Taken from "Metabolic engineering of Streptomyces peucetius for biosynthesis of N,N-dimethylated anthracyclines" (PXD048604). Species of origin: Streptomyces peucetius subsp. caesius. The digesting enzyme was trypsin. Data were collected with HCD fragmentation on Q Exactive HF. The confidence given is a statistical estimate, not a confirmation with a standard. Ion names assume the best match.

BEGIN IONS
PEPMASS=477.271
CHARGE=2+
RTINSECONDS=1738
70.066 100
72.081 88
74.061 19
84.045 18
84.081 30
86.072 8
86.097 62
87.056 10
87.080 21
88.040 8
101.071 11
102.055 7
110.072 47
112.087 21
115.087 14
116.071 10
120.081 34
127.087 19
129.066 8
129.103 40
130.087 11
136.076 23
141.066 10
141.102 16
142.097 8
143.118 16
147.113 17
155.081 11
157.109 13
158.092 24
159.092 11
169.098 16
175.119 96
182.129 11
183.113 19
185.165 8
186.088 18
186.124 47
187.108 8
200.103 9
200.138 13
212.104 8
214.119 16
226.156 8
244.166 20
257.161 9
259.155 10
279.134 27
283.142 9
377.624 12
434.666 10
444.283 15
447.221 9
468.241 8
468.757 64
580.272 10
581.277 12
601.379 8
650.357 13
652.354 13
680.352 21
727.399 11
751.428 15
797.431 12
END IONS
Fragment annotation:
175.119	y1 +R
650.357	y6
797.431	y7 +F
581.277	b5
680.352	b6 +V
157.109	y1-H2O
158.092	y1-NH3
257.161	y2-NH3
652.354	a6
468.757	precursor-NH3++
72.081	immonium V
112.087	immonium R-NH3
120.081	immonium F
136.076	immonium Y
Proposed peptide: RFGYGVVR
Match probability: 0.99
Mods: none
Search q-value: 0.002
Organism: Streptomyces peucetius
Neutral mass: 952.527 Da
Order not shown by the fragments: G3-G5